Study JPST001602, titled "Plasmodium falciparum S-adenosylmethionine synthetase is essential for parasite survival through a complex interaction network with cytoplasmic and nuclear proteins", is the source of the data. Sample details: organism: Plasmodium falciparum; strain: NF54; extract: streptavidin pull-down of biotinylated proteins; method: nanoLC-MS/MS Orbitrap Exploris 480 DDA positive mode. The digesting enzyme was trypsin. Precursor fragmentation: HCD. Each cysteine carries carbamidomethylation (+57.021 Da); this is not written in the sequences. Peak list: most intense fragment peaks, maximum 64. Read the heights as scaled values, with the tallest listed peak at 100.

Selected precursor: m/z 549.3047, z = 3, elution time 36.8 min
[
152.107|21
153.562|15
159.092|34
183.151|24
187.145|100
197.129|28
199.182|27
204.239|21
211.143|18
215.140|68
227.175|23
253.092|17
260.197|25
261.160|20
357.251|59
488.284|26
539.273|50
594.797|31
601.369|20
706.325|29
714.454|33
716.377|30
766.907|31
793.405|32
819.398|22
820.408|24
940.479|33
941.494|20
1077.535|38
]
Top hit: LTLLQHFDSSFPIK
Confidence: confident
Chemical formula: C78H120N18O21; Calculated monoisotopic mass: 1644.8875 Da; Precursor error: +2.9 ppm; Bond coverage: 7 of 13; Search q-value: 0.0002; Observed mass: 1644.892 Da; Stretches of unproven order: L3-Q5, D8-F11, I13-K14
Fragment annotation: 187.145 a2, 215.140 b2, 357.251 y3, 539.273 y9^2, 1077.535 y9, 940.479 y8, 793.405 y7, 766.907 y13^2, 594.797 y10-NH3^2, 716.377 y12^2, 197.129 b2-H2O, 199.182 int LL-CO, 260.197 y2, 183.151 int PI-CO, 227.175 int LL, 211.143 int PI